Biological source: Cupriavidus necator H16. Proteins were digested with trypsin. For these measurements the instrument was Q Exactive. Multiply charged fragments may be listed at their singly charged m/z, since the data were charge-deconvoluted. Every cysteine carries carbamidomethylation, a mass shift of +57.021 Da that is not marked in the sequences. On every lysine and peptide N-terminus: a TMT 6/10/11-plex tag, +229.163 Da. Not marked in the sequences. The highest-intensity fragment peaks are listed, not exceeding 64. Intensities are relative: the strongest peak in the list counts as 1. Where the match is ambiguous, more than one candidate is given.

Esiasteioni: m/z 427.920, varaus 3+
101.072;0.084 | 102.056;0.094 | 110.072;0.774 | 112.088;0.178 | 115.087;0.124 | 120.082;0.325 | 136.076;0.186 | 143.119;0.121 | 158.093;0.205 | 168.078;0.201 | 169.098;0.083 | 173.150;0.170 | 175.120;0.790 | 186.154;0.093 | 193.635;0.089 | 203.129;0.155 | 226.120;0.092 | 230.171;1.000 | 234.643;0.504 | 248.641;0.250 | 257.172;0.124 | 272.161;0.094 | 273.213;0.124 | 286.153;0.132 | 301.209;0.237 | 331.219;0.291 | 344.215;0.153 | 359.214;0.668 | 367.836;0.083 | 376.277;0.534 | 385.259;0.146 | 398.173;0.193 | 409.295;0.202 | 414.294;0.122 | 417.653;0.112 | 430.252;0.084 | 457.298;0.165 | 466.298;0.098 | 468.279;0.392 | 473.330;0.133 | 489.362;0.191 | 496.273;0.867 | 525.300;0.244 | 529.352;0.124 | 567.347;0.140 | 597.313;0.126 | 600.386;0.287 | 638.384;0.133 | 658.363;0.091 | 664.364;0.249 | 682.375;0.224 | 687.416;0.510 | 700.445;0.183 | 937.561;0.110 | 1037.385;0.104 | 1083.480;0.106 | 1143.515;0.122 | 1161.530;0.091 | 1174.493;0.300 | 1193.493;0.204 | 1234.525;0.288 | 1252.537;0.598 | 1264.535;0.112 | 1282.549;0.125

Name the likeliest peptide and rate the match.
EHVSAILQR
Confidence: confident

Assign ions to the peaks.
tag ion 230.171, b2 496.273, y1 175.120, imm. H 110.072, b1 359.214, y6 687.416, a2 468.279, a1 331.219, y5 600.386, b2(2+) 248.641, b4-H2O 664.364, b4 682.375, y1-NH3 158.093, imm. R-NH3 112.088, y6(2+) 344.215, a3 567.347, y2-NH3 286.153, y4 529.352, SAI internal 272.161, imm. E 102.056, imm. Q 101.072

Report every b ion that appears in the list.
b1, b2 and b4.

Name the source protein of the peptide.
Response regulator transcription factor (H16_A3043, Q0K7A3), residues 191 to 199.